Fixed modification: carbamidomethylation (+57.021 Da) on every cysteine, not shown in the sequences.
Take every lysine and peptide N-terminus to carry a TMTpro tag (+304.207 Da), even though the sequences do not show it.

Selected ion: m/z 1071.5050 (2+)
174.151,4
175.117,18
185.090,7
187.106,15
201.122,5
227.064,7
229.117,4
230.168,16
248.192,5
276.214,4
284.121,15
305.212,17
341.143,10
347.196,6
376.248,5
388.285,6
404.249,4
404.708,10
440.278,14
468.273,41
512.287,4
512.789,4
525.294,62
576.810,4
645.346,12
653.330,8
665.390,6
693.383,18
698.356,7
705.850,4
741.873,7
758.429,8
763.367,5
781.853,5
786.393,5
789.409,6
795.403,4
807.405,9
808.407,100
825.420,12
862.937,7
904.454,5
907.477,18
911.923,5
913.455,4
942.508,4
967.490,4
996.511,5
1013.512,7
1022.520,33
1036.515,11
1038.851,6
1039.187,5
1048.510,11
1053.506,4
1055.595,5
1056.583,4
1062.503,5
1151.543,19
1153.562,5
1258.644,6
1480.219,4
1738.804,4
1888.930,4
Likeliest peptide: SATSSSPGS[Phospho]PLHSLETSL
Probability: 60%
Alternatives: SATSSSPGS[Phospho]PIHSLETSL (prob. 25%)
Observed mass: 2140.995 Da
Peak labels (first sequence): 201.122 is y2-H2O; 305.212 is whole tag; 698.356 is b12-H3PO4++; 741.873 is b13-H3PO4++; 781.853 is b13-H2O++; 786.393 is y7; 807.405 is b6-H2O; 825.420 is b6; 862.937 is b15-H3PO4++; 904.454 is b7-H2O; 911.923 is b15++; 913.455 is b16-H3PO4++; 1022.520 is precursor-H3PO4++; 1048.510 is b9-H3PO4; 1062.503 is precursor-H2O++; 1258.644 is b11-H3PO4

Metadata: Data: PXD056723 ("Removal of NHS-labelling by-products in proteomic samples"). The study covers Homo sapiens and Bos taurus. Sample details: strain: Expi293; material: cell line tryptic peptides; treatment: pooled quench conditions; extract: phosphopeptide enriched (Zr IMAC); pooled channels: Tris, hydroxylamine, methylamine quench. Digestion was done with trypsin. The instrument in this experiment was Orbitrap Ascend; ions were fragmented by HCD.